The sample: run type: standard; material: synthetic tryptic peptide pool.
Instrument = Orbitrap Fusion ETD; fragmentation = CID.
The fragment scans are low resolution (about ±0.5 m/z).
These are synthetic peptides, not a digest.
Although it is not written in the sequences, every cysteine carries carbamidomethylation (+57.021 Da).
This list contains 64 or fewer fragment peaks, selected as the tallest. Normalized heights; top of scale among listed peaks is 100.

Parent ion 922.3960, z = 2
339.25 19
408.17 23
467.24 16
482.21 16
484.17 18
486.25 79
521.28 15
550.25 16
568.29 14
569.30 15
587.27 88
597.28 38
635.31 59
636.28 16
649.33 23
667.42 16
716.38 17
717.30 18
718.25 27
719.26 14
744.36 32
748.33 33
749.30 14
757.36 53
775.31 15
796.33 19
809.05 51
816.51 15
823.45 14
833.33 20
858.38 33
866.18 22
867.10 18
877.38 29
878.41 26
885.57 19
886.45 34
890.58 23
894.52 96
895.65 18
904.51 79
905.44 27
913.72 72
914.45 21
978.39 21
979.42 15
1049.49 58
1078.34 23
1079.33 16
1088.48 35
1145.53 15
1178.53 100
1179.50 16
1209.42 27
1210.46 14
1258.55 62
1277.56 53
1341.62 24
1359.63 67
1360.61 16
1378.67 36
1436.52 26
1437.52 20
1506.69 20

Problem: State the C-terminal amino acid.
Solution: It is lysine (K).

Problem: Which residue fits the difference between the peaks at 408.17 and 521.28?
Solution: Taking the difference yields 113.11, in agreement with leucine or isoleucine (L/I), residue mass 113.08.

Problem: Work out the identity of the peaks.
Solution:
408.17,y3
521.28,y4
635.31,y5
748.33,y6
877.38,y7
978.39,y8
823.45,y14 2+
866.18,b8
1209.42,b11
1436.52,b13
1078.34,b10-H2O
913.72,precursor-H2O 2+
636.28,y5 M+1
749.30,y6 M+1
979.42,y8 M+1
1210.46,b11 M+1
1437.52,b13 M+1

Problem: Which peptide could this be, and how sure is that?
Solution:
#1 (pyro)-QSGSTDCFTELNIM(ox)NK | 99%